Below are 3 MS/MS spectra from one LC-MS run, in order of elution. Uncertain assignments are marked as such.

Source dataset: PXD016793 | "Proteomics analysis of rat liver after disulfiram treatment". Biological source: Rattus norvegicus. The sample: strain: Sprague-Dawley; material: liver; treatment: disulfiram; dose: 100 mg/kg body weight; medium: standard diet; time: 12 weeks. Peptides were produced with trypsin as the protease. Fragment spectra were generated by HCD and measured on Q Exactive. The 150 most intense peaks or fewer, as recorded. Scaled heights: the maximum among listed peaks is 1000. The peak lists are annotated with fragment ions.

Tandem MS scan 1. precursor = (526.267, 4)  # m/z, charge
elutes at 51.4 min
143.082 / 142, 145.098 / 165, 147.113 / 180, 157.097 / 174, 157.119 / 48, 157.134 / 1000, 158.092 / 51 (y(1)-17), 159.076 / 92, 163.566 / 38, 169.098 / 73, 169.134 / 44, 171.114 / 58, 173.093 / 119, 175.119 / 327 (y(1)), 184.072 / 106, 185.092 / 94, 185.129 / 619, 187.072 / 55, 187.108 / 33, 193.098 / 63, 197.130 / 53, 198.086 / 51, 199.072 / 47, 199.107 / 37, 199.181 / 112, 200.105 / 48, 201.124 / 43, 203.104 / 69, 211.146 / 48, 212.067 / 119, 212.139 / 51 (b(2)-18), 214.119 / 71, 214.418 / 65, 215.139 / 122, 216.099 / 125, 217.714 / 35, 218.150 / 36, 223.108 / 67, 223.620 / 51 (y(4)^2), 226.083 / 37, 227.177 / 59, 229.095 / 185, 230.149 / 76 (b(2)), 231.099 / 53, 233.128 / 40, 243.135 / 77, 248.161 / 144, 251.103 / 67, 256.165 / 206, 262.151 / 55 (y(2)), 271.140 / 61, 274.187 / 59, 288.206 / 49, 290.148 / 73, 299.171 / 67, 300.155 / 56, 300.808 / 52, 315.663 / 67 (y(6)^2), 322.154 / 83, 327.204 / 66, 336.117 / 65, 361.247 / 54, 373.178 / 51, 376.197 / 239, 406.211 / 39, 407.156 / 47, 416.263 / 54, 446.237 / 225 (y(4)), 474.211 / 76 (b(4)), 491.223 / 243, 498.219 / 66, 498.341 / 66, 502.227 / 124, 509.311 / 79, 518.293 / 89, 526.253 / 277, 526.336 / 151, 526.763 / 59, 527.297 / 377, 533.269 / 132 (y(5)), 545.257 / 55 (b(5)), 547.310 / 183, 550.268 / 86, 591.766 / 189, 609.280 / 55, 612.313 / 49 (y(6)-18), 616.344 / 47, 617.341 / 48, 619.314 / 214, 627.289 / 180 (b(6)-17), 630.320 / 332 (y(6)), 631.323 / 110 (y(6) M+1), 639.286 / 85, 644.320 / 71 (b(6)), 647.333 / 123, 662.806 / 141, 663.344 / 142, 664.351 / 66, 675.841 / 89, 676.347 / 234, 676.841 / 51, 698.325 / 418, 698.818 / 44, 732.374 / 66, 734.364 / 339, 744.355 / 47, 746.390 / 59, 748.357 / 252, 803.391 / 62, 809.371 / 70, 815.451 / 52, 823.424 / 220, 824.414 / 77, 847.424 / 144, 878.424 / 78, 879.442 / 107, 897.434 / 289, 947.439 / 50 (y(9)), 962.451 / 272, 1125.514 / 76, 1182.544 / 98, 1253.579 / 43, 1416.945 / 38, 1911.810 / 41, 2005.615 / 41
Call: TKEDAVKPGDLDTTPSPSSR with an M+1 precursor
Assignment confidence: 90%

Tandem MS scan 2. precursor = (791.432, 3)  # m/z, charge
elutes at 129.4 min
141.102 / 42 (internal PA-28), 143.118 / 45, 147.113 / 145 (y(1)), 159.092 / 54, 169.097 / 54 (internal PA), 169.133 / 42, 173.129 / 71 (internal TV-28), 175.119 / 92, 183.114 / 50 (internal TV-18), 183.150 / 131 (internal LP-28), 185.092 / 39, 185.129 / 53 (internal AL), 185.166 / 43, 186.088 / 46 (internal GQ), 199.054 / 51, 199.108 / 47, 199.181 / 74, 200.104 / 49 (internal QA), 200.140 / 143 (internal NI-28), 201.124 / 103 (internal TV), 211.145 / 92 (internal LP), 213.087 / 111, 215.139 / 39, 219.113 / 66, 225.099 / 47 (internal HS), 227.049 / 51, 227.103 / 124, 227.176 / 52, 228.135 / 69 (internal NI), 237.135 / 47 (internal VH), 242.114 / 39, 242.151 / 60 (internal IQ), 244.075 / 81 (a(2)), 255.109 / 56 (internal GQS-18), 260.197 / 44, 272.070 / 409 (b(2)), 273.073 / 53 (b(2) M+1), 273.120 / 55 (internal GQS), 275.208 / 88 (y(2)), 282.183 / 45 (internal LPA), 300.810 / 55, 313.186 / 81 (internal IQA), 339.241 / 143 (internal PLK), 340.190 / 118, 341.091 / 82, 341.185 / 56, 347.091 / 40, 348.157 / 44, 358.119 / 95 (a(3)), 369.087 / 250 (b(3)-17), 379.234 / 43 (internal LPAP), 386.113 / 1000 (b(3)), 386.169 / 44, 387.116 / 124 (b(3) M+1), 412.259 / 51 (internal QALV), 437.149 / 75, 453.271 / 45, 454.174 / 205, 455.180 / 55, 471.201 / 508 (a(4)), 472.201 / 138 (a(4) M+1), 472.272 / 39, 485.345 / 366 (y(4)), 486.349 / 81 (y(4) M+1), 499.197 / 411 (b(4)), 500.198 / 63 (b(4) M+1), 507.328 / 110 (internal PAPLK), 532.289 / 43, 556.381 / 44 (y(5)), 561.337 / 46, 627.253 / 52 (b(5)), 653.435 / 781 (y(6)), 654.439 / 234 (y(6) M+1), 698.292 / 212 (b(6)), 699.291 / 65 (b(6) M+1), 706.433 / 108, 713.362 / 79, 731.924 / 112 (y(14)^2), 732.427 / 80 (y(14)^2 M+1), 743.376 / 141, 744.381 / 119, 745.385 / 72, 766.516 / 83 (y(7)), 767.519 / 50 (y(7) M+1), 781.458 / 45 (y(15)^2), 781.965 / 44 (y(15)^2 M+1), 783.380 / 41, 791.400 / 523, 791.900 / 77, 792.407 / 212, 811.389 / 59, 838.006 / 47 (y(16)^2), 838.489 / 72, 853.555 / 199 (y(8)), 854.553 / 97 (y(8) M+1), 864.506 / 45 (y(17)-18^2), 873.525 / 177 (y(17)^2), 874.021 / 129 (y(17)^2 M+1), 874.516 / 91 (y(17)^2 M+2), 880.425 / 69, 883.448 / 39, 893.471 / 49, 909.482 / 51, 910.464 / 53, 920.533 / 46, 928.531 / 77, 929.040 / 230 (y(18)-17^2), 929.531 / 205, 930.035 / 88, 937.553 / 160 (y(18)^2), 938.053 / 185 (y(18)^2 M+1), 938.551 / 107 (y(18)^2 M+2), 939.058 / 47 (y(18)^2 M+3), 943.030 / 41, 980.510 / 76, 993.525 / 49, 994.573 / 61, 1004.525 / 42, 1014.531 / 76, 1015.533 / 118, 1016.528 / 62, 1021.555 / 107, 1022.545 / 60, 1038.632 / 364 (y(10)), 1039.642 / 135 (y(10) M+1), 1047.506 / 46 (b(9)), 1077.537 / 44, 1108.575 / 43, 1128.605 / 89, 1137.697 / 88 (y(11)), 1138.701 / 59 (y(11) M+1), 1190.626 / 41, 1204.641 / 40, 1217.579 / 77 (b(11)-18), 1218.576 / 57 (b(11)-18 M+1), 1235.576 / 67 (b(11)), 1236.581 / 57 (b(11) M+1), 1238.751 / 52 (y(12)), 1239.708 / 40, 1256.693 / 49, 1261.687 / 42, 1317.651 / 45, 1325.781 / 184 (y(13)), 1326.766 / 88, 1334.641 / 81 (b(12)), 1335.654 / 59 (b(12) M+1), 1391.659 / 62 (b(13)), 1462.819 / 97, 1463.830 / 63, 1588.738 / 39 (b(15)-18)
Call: C[Carbamidomethyl]Q[Ammonia-loss]NIQALVHSTVGQSLPAPLKK
Assignment confidence: 60%
Other contenders: C[Carbamidomethyl]QN[Ammonia-loss]IQALVHSTVGQSLPAPLKK (15%)

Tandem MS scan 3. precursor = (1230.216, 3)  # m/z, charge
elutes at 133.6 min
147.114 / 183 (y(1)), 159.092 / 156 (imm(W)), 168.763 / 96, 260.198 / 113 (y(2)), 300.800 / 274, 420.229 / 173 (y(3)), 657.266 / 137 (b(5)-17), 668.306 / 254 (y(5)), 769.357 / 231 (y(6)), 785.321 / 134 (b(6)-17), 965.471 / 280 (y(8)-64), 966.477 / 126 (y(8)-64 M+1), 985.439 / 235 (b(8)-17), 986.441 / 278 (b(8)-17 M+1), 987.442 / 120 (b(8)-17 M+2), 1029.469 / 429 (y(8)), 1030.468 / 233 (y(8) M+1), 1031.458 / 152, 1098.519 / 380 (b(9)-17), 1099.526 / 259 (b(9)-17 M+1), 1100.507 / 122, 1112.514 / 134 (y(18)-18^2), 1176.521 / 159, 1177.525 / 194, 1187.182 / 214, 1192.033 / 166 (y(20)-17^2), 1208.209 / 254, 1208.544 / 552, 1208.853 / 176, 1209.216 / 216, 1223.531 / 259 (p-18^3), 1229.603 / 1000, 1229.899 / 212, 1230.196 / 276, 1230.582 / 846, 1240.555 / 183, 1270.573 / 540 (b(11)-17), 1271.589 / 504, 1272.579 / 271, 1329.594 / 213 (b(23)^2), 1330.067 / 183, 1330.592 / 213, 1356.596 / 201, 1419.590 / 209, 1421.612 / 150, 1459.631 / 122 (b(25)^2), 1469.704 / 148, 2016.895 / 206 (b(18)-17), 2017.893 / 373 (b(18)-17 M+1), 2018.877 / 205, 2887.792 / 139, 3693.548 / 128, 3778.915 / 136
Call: C[Carbamidomethyl]REEVQSILGDGTSVTWDHLDQMPYTTM[Oxidation]C[Carbamidomethyl]IK with an M+2 precursor
Assignment confidence: 50%
Other contenders: C[Carbamidomethyl]REEVQSILGDGTSVTWDHLDQ[Deamidated]MPYTTM[Oxidation]C[Carbamidomethyl]IK with an M+1 precursor (10%)